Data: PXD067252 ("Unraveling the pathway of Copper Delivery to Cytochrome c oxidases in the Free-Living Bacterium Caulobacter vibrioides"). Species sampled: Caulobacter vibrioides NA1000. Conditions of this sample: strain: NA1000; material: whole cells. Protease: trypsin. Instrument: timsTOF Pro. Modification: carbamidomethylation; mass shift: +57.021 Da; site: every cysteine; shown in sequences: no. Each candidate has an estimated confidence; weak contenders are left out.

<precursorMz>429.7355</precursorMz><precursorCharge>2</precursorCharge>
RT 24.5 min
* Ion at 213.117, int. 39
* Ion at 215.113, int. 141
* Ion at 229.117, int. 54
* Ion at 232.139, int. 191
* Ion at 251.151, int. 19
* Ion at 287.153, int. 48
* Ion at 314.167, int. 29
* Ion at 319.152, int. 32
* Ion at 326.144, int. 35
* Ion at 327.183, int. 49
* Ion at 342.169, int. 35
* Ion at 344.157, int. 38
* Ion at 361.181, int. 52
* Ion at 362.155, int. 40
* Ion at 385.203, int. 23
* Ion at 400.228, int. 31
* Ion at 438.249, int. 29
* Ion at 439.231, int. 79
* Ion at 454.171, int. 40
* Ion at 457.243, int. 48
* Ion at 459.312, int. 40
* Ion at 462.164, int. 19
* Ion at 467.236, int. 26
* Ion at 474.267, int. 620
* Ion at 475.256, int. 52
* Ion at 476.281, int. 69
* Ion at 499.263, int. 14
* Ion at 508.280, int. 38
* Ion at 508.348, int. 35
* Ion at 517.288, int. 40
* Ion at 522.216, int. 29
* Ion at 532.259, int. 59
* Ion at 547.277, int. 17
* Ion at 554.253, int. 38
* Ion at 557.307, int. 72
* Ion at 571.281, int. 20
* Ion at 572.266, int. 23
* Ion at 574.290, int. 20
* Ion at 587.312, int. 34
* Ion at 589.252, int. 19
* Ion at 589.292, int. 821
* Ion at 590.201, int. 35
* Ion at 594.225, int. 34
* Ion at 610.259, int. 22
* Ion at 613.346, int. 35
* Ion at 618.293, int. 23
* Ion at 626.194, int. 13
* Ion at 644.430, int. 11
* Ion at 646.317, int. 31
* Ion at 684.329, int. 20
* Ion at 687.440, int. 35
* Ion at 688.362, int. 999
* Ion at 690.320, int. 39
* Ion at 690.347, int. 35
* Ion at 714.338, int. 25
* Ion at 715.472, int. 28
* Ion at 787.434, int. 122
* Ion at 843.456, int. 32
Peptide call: AVVDLEGR
Certainty: 0.99
Not ruled out: nothing close
Modified residues: none
Molecular formula: C36H63N11O13
Calculated monoisotopic mass: 857.4607 Da
Matched intensity: 68%
Bonds covered: 6 of 7
Protein: TonB-dependent outer membrane receptor (CCNA_01738, A0A0H3C848)
Position in protein: 745-752
Measured neutral mass: 857.456 Da
Residues the ladder does not order: G7-R8
Assignments:
* 688.36 = y6
* 589.29 = y5
* 474.27 = y4
* 232.14 = y2
* 215.11 = y2-NH3
* 787.43 = y7
* 229.12 = internal DL
* 361.18 = y3
* 457.24 = y4-NH3
* 344.16 = y3-NH3
* 314.17 = internal VVD
* 385.20 = b4
* 572.27 = y5-NH3
* 571.28 = y5-H2O